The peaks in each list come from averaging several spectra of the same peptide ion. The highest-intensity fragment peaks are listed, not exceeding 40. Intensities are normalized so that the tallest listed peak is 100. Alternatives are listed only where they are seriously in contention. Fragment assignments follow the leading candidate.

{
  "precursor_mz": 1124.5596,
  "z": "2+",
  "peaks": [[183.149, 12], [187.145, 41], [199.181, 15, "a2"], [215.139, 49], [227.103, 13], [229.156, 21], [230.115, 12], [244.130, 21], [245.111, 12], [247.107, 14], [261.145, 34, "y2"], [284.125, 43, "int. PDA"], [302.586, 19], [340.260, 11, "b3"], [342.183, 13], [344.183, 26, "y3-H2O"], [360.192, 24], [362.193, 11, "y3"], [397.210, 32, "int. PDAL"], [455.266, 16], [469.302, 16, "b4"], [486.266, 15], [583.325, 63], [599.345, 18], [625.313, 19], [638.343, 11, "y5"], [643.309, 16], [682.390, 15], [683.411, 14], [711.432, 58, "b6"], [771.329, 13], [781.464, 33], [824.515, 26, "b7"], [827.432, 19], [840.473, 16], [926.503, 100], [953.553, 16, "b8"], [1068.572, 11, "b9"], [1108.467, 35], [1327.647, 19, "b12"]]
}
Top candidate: LIIEELLEDGSDPDALYTIE
Match confidence: confident, 99%
PTMs: none
Chemical formula: C100H158N20O38
Monoisotopic mass: 2247.1046 Da
Share of listed intensity explained: 34%
Bonds covered: 10 of 19
Protein: Regulator of ribonuclease activity B (rraB, P0AF90)
Residues: 16-35

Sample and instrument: The sample was sourced from Escherichia coli. Precursors were fragmented using HCD.